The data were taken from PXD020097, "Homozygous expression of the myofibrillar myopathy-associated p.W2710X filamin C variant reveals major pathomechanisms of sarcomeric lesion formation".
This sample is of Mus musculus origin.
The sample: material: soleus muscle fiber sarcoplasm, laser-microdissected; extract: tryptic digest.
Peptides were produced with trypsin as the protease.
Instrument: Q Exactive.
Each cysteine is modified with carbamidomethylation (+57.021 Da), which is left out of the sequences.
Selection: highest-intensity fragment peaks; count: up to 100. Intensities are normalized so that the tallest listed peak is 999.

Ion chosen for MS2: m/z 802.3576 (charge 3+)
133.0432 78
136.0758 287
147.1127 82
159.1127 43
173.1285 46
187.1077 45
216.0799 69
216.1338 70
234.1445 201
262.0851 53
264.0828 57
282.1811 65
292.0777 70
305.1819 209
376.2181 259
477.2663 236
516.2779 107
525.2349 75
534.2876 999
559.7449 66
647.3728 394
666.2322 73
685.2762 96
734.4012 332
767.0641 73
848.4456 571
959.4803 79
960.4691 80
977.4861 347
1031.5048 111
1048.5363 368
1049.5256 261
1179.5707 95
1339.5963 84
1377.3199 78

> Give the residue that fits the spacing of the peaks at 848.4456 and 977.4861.
Taking the difference yields 129.0405, in agreement with glutamate (E), residue mass 129.0426.

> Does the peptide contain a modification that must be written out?
Nope.

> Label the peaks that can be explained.
y1 147.1127
y2 234.1445
y3 305.1819
y4 376.2181
y5 477.2663
y6 534.2876
y7 647.3728
y8 734.4012
y9 848.4456
y10 977.4861
y12 1179.5707
y13 1339.5963
b2 187.1077
y2-H2O 216.1338
y6-H2O 516.2779
y10-H2O 959.4803
y10-NH3 960.4691
y11-NH3 1031.5048
b3-H2O 282.1811
a2 159.1127
int. TC 262.0851
int. CM-CO 264.0828
int. CM 292.0777
imm(C(cam)) 133.0432
imm(Y) 136.0758

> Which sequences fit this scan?
1. VSINDSGEYTCMAENSIGTAASK	confident, 99%

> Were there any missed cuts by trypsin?
None.

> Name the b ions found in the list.
b2.

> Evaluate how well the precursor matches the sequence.
Calculation gives m/z 802.3580, hence an error of -0.5 ppm.

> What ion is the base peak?
The ion observed at m/z 534.2876 is y6. It represents the last 6 residues (GTAASK), charge 1+.